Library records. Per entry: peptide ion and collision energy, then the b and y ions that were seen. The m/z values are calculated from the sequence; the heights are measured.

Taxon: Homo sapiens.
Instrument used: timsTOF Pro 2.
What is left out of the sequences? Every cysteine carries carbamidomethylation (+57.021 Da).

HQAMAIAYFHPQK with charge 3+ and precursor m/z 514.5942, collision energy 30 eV
372.224 61 y3
468.202 90 b4
539.240 55 b5
634.306 100 b11^2
652.324 64 b6
819.415 61 y6

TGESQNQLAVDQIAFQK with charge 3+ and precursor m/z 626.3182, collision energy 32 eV
275.171 52 y2
288.119 34 b3
422.240 100 y3
493.277 60 y4
606.361 52 y5
617.253 24 b6
734.420 30 y6
745.311 59 b7
849.446 48 y7
858.395 47 b8
929.432 52 b9
948.515 47 y8
1019.552 33 y9
1028.501 12 b10
1132.636 28 y10
1143.528 47 b11

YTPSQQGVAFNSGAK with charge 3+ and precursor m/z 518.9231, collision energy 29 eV
275.171 32 y3
362.203 33 y4
476.246 40 y5
577.262 19 b5
597.299 22 y12^2
623.315 55 y6
645.826 45 y13^2
694.352 100 y7
696.349 21 y14^2
762.342 19 b7
793.420 27 y8
850.442 30 y9
861.410 6 b8
932.447 26 b9
1193.591 23 y12

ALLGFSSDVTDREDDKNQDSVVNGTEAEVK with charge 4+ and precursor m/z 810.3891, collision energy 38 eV
298.213 21 b3
355.234 77 b4
375.224 62 y3
446.261 76 y4
502.302 49 b5
575.304 7 y5
589.334 45 b6
624.309 51 y12^2
676.351 72 y6
688.339 78 y13^2
733.373 100 y7
809.408 67 y15^2
811.371 50 b15^2
847.416 35 y8
946.484 53 y9
1132.584 13 y11
1247.611 44 y12
1489.713 27 y14

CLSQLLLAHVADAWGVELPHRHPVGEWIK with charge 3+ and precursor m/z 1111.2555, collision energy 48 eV
715.381 67 b6
828.461 62 y7
828.465 36 b7
899.502 62 b8
1121.621 51 y9
1184.123 92 b21^2
1217.132 70 y21^2
1252.651 100 y22^2
1252.653 69 b22^2

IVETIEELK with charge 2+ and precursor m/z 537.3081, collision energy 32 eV
260.197 54 y2
443.250 33 b4
518.282 26 y4
556.334 25 b5
631.366 59 y5
732.414 32 y6
861.456 100 y7
960.525 40 y8

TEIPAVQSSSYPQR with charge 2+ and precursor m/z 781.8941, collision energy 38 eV
231.098 44 b2
611.340 59 b6
650.326 41 y5
824.390 35 y7
952.448 24 y8
1051.517 35 y9
1122.554 31 y10
1219.607 100 y11

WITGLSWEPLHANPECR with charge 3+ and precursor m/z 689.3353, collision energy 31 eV
300.171 97 b2
335.150 55 y2
401.218 58 b3
442.196 100 y7^2
547.264 84 y9^2
561.245 28 y4
571.324 47 b5
611.785 71 y10^2
675.288 55 y5
746.325 23 y6
748.341 68 y12^2
844.435 53 b7
866.428 47 b15^2
883.384 41 y7
883.918 56 y15^2
940.460 58 y16^2
996.468 23 y8
1093.521 34 y9
1222.563 37 y10

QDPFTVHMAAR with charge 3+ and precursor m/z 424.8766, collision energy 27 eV
317.193 42 y3
393.208 80 y7^2
448.234 60 y4
585.293 100 y5
684.361 43 y6
785.409 45 y7
825.389 56 b7

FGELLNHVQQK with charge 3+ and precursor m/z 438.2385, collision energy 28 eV
403.230 46 y3
490.288 100 y8^2
502.298 25 y4
583.320 32 y10^2
639.357 24 y5
753.400 46 y6
866.484 37 y7
979.568 21 y8

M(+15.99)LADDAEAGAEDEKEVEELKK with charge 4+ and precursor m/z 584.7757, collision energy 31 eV
261.127 63 b2
332.164 54 b3
447.191 49 b4
517.334 35 y4
562.218 23 b5
566.316 45 y9^2
623.830 52 y10^2
633.255 66 b6
646.377 30 y5
688.351 100 y11^2
723.870 100 y12^2
745.445 20 y6
752.380 33 y13^2
762.297 79 b7
787.899 89 y14^2
833.335 62 b8
852.420 26 y15^2
874.488 31 y7
890.356 26 b9
945.452 40 y17^2
961.393 9 b10
1002.583 25 y8
1002.966 9 y18^2
1095.491 17 b20^2

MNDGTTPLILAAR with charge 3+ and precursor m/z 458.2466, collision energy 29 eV
246.156 86 y2
317.193 75 y3
418.139 35 b4
430.277 95 y4
543.361 51 y5
620.234 64 b6
656.445 100 y6
753.498 28 y7
830.371 30 b8
1012.615 68 y10

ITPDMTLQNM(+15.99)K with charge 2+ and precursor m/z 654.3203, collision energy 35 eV
408.191 65 y3
536.250 60 y4
558.259 42 b5
649.334 39 y5
659.307 56 b6
750.381 100 y6
881.422 81 y7
996.449 44 y8
1093.502 48 y9
1194.549 26 y10

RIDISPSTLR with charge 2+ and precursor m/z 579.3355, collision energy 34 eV
288.203 70 y2
385.219 64 b3
498.303 100 b4
660.367 89 y6
773.452 56 y7
888.479 38 y8
1001.563 57 y9